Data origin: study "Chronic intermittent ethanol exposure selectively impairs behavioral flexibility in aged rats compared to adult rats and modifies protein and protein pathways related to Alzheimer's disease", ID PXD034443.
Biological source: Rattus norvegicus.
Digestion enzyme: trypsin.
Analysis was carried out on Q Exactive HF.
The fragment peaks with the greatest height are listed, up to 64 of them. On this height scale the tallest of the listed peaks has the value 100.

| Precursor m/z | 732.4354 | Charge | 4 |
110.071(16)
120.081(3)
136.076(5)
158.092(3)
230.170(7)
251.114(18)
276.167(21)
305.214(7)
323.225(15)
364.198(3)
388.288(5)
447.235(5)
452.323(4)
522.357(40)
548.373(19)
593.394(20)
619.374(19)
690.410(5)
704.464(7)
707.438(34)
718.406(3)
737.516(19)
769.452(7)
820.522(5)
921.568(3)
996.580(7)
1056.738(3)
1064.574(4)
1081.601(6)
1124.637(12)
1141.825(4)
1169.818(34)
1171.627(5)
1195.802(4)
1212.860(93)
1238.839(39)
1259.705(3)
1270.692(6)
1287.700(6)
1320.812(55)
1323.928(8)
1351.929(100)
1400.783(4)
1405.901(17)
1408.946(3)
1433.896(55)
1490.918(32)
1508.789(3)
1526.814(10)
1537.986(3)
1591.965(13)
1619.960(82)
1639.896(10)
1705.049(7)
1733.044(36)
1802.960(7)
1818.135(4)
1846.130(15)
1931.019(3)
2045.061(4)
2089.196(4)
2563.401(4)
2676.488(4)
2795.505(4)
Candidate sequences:
1) [TMTpro]-K[TMTpro]K[TMTpro]C[Trioxidation]LGELIC[Carbamidomethyl]TLNAAK[TMTpro] (90%)
Explained intensity: 50%; Bond coverage: 13 of 14; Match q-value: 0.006; Measured neutral mass: 2925.712 Da; Order not fixed by the main ion series: A14-K15
Fragment ions: cleaved tag at 305.214, y_2 at 522.357, y_3 at 593.394, y_4-NH3 at 690.410, y_4 at 707.438, b_1 at 737.516, y_5 at 820.522, y_6 at 921.568, y_7-NH3 at 1064.574, y_7 at 1081.601, a_2 at 1141.825, b_2 at 1169.818, b_3 at 1320.812, a_4 at 1405.901, b_4 at 1433.896, b_5 at 1490.918, a_6 at 1591.965, b_6 at 1619.960, a_7 at 1705.049, b_7 at 1733.044, a_8 at 1818.135, b_8 at 1846.130, b_10-H2O at 2089.196